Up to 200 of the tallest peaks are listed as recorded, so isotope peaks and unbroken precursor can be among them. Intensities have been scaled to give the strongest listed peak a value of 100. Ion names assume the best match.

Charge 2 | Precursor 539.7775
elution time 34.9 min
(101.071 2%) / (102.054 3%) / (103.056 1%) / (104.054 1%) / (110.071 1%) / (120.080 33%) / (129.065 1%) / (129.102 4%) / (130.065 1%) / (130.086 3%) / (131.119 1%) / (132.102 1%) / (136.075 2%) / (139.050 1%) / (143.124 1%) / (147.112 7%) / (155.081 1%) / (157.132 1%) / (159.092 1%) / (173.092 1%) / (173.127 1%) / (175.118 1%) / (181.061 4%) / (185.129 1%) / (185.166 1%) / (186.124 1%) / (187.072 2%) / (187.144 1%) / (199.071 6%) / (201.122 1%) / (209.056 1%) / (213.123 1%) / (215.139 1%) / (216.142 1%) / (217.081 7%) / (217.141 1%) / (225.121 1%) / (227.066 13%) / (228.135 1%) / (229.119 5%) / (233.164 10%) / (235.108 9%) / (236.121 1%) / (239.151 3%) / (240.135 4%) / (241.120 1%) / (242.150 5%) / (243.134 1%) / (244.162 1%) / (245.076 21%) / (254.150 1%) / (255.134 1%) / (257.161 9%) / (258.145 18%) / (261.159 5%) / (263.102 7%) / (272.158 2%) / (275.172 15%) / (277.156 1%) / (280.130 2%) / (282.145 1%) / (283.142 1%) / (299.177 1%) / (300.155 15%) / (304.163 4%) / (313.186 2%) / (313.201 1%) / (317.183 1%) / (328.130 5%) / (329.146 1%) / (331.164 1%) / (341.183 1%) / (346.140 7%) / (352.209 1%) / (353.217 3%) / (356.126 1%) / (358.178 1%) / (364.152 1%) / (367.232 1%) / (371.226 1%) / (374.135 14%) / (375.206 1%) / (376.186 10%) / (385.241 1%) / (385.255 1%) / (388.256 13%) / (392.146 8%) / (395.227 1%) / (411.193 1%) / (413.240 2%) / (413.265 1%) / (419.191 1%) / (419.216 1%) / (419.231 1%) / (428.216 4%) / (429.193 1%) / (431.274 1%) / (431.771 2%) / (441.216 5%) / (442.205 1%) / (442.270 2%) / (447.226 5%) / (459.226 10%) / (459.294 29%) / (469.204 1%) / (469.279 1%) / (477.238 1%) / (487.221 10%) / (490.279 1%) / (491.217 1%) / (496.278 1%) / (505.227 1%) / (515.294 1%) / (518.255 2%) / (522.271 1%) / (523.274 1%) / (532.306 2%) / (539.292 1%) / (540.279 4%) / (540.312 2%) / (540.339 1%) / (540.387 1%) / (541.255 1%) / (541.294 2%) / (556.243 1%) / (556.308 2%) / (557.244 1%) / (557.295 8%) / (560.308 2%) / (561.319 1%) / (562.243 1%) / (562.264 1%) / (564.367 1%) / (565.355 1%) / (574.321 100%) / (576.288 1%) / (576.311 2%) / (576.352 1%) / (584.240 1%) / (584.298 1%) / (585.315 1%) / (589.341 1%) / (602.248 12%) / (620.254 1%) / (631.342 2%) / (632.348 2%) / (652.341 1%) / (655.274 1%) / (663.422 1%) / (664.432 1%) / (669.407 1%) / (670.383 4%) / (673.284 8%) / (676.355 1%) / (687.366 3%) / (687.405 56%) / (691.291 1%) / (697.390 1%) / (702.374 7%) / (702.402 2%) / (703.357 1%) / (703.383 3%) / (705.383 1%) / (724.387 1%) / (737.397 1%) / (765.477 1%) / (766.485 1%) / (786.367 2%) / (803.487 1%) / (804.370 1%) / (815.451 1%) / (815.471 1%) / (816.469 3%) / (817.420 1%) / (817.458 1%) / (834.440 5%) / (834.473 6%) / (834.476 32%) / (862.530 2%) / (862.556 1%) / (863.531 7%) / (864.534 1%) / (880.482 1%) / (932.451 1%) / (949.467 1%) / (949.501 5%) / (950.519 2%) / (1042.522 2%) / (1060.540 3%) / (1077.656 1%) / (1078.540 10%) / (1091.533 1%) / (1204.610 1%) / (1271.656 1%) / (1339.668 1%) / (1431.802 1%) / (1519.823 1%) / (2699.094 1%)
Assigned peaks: imm Q = 101.07; a1 = 102.05; imm F = 120.08; y1-H2O = 129.10; y1-NH3 = 130.09; y1 = 147.11; internal AL = 185.13; internal DA = 187.07; internal LD-CO = 201.12; a2 = 217.08; b2-H2O = 227.07; internal LD = 229.12; internal FL-CO = 233.16; internal LQ = 242.15; b2 = 245.08; y2-H2O = 257.16; y2-NH3 = 258.15; internal FL = 261.16; y2 = 275.17; internal LDA = 300.16; internal ALQ = 313.19; a3 = 364.15; y3-NH3 = 371.23; b3-H2O = 374.14; y3 = 388.26; b3 = 392.15; internal LDAL = 413.24; internal DALQ = 428.22; y4-NH3 = 442.27; y4 = 459.29; a4 = 477.24; b4-H2O = 487.22; internal DFLD = 491.22; b4 = 505.23; y5-H2O = 556.31; y5-NH3 = 557.30; y5 = 574.32; b5-H2O = 602.25; b5 = 620.25; y6-NH3 = 670.38; b6-H2O = 673.28; y6 = 687.41; b6 = 691.29; b7-H2O = 786.37; y7-H2O = 816.47; y7 = 834.47; y8 = 949.50; p = 1078.54
Possible peptides:
- EDFLDALQK [99%]
Molecular formula: C48H75N11O17 | Monoisotopic mass: 1077.5342 Da | Precursor error: +5.7 ppm | Explained intensity: 65% | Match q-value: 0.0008 | Order not fixed by the main ion series: none
Further peaks fit a co-eluting peptide: DFIAIVDER/2 at m/z 539.28, with y1 = 175.12; b2 = 263.10; y2 = 304.16; b3 = 376.19; y3 = 419.19; b4 = 447.23; y4 = 518.26; b5 = 560.31; y5 = 631.34

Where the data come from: In terms of species, the sample is from Schistosoma haematobium. The sample: strain: Egyptian strain. Proteolytic enzyme: trypsin. Instrument | TripleTOF 5600.